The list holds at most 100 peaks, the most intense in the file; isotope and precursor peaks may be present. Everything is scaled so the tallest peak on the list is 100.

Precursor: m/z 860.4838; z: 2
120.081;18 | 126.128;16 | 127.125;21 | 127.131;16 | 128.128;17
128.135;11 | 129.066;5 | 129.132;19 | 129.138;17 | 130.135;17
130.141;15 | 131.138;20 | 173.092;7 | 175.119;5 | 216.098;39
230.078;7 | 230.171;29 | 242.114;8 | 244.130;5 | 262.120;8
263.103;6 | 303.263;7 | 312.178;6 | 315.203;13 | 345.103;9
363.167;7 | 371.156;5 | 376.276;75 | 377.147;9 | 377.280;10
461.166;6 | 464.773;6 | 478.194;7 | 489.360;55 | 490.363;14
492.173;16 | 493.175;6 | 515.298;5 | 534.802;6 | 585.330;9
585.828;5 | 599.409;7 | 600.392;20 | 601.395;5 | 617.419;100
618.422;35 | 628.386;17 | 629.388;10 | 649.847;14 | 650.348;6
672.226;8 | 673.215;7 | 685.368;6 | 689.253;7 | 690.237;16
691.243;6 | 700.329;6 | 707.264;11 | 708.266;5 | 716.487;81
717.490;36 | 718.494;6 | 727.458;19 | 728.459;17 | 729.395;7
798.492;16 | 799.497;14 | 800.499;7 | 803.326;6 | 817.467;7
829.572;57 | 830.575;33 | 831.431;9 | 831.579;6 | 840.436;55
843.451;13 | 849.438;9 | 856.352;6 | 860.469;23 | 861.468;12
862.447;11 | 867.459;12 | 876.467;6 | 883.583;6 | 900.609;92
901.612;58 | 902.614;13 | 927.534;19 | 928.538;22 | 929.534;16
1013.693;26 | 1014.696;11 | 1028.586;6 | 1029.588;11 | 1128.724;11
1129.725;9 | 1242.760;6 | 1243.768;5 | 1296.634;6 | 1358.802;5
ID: TNFDNDIALVQLK(tmt), very likely
Modifications: a TMT 6/10/11-plex tag on K13 | Chemical formula: C74[13C]4H127N18[15N]O24 | Monoisotopic mass: 1718.9406 Da | Intensity explained: 70% | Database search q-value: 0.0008 | Observed mass: 1718.953 Da | Order not fixed by the main ion series: T1-N2
Labelled peaks: 120.081 (immonium F) | 126.128 (tag reporter) | 127.125 (tag reporter) | 127.131 (tag reporter) | 128.128 (tag reporter) | 128.135 (tag reporter) | 129.132 (tag reporter) | 129.138 (tag reporter) | 130.135 (tag reporter) | 130.141 (tag reporter) | 131.138 (tag reporter) | 216.098 (b2) | 230.078 (int(DN)) | 230.171 (cleaved tag) | 262.120 (int(NF)) | 263.103 (int(FD)) | 345.103 (int(DND)) | 363.167 (b3) | 376.276 (y1) | 377.147 (int(NFD)) | 377.280 (y1 isotope) | 461.166 (b4-NH3) | 478.194 (b4) | 489.360 (y2) | 490.363 (y2 isotope) | 492.173 (int(FDND)) | 493.175 (int(FDND) isotope) | 599.409 (y3-H2O) | 600.392 (y3-NH3) | 601.395 (y3-NH3 isotope) | 617.419 (y3) | 618.422 (y3 isotope) | 689.253 (b6-H2O) | 690.237 (b6-NH3) | 691.243 (b6-NH3 isotope) | 707.264 (b6) | 708.266 (b6 isotope) | 716.487 (y4) | 717.490 (y4 isotope) | 718.494 (y4 2nd isotope) | 803.326 (b7-NH3) | 829.572 (y5) | 830.575 (y5 isotope) | 831.579 (y5 2nd isotope) | 883.583 (y6-NH3) | 900.609 (y6) | 901.612 (y6 isotope) | 902.614 (y6 2nd isotope) | 1013.693 (y7) | 1014.696 (y7 isotope) | 1128.724 (y8) | 1129.725 (y8 isotope) | 1242.760 (y9) | 1243.768 (y9 isotope)

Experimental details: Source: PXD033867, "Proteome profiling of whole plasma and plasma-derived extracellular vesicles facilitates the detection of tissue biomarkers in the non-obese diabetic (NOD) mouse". Source organism: Mus musculus. Plasma from pre-diabetic NOD mice (a type 1 diabetes model) was profiled as whole depleted plasma and as plasma-derived extracellular vesicle fractions. The aim was to test whether parallel analysis increases proteome depth and helps find tissue-enriched proteins. Sample conditions: strain: NOD; fraction: HiRIEF fraction 01. Proteins were subjected to digestion with trypsin. The instrument in this experiment was Q Exactive HF; ions were fragmented by HCD.